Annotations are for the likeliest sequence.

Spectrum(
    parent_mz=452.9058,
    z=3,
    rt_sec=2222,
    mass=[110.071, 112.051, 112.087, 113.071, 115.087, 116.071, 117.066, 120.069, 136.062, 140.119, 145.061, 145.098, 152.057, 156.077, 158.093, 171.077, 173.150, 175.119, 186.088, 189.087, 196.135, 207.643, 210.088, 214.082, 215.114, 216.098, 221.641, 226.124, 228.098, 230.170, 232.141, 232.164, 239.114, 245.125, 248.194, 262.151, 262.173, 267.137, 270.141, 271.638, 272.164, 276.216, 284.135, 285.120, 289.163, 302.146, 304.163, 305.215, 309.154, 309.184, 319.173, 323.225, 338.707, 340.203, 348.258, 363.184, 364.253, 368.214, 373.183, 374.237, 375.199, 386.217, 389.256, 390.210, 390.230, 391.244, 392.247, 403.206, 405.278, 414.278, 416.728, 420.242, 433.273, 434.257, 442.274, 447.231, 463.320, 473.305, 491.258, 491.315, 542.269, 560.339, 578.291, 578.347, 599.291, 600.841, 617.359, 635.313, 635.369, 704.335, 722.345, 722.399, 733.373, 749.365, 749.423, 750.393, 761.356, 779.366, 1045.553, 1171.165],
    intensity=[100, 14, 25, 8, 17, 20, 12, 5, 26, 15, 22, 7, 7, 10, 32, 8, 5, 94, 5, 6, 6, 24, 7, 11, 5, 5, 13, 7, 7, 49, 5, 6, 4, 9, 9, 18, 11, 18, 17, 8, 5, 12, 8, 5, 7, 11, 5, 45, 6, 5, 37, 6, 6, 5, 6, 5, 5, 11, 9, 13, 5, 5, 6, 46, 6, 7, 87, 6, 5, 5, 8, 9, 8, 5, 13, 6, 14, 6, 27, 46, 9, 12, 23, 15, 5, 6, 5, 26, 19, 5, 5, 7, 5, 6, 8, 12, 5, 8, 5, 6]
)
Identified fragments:
112.087 → immonium R-NH3
117.066 → int SG-CO
145.061 → int SG
158.093 → y1-NH3
171.077 → int ST-H2O
175.119 → y1
189.087 → int ST
216.098 → int AGS
245.125 → y2-NH3
262.151 → y2
302.146 → y3-NH3
305.215 → tag ion
309.154 → y7-H2O 2+
319.173 → y3
364.253 → a1
373.183 → y4-NH3
390.210 → y4
392.247 → b1
447.231 → precursor-NH3 3+
463.320 → a2
473.305 → b2-H2O
491.258 → y5
491.315 → b2
560.339 → b3-H2O
578.291 → y6
578.347 → b3
617.359 → b4-H2O
635.313 → y7
635.369 → b4
704.335 → y8-H2O
722.345 → y8
722.399 → b5
761.356 → y9-H2O
779.366 → y9
Top hit: [TMTpro]-SVSGSGSTAGSR
How sure: high
Modified residues: a TMTpro tag on the N-terminus
Molecular formula: C47[13C]7H94N16[15N]2O22
Calculated monoisotopic mass: 1355.6966 Da
Intensity explained: 50%
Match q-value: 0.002
Measured neutral mass: 1355.696 Da
Cleavage: one end was not made by the enzyme

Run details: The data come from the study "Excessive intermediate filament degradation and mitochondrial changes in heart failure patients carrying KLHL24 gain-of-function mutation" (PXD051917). Origin (species): Homo sapiens. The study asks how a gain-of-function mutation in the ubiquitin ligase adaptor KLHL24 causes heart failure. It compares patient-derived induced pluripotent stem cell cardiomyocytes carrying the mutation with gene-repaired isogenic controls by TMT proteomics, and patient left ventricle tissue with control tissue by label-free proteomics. Proteolytic enzyme: trypsin. Instrument: Orbitrap Exploris 480; fragmentation: HCD.